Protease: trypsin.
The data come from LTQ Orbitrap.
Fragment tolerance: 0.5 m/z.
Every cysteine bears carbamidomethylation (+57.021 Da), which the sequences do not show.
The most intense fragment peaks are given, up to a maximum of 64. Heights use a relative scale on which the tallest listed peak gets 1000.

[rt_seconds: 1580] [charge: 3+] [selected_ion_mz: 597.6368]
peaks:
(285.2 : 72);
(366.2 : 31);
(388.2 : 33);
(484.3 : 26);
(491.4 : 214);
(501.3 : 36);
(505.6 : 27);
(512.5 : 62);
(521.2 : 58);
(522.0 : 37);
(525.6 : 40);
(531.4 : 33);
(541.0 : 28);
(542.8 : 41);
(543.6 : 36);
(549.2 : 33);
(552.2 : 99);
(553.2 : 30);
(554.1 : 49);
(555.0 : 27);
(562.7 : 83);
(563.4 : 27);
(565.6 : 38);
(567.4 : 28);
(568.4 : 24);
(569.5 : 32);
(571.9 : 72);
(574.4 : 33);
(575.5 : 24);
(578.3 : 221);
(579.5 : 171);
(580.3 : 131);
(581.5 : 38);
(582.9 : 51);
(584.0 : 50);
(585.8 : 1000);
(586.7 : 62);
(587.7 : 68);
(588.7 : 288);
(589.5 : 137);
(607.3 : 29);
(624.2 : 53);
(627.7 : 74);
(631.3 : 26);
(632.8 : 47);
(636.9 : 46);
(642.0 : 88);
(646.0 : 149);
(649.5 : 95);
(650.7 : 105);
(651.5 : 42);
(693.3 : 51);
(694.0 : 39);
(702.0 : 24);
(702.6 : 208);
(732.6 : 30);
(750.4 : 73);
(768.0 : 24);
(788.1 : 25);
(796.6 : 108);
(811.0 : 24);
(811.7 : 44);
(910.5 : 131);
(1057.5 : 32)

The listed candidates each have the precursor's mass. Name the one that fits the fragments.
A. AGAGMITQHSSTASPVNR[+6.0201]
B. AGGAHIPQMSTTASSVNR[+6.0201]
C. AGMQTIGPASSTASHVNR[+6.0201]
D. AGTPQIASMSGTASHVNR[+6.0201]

AGAGMITQHSSTASPVNR[+6.0201], candidate A.

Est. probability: 99%
Annotation:
578.3 y5
491.4 y4
702.6 y13 2+
646.0 y12 2+
796.6 y15 2+
650.7 b14 2+
649.5 y6
642.0 b14-H2O 2+
562.7 b12-H2O 2+
750.4 y7
571.9 b12 2+
501.3 b6
388.2 b5
768.0 y14 2+